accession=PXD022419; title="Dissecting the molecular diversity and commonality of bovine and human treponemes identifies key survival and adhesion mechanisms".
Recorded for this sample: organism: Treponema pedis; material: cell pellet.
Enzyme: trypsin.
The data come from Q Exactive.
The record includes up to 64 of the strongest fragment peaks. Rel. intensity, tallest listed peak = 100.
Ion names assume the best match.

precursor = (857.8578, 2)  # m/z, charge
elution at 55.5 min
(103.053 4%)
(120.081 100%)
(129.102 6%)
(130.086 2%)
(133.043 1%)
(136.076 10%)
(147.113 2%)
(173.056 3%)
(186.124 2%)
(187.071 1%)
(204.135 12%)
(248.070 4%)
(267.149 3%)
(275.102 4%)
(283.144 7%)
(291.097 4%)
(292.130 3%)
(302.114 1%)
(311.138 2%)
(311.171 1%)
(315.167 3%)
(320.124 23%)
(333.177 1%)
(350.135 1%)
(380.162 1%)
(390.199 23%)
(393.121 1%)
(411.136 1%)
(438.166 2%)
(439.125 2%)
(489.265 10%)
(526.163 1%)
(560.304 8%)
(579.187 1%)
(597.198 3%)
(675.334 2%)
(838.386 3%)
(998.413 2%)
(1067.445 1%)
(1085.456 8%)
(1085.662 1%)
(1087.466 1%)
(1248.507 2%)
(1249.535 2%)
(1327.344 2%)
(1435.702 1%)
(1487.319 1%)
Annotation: y_1 (147.113); y_2 (204.135); y_3 (333.177); y_4 (390.199); y_5 (489.265); y_6 (560.304); y_7 (675.334); y_8 (838.386); y_10 (1085.456); b_2 (173.056); b_3 (320.124); y_1-H2O (129.102); y_1-NH3 (130.086); y_2-H2O (186.124); y_3-H2O (315.167); y_10-H2O (1067.445); b_3-H2O (302.114); a_3 (292.130); int. DA (187.071); int. SC[Carbamidomethyl] (248.070); int. FY-CO (283.144); int. FY (311.138); int. YDA (350.135); int. YSC[Carbamidomethyl]-H2O (393.121); int. YSC[Carbamidomethyl] (411.136); int. SC[Carbamidomethyl]YD (526.163); immonium F (120.081); immonium C(cam) (133.043); immonium Y (136.076)
Call: DGFFYSC[Carbamidomethyl]YDAVGEGK - very high, 99%
Mods: carbamidomethylation on C7 | Precursor mass error: +1.7 ppm | Matched intensity: 86% | Cleavages seen: 11 of 14 | Order not shown by the fragments: D1-G2, F4-Y5, S6-C7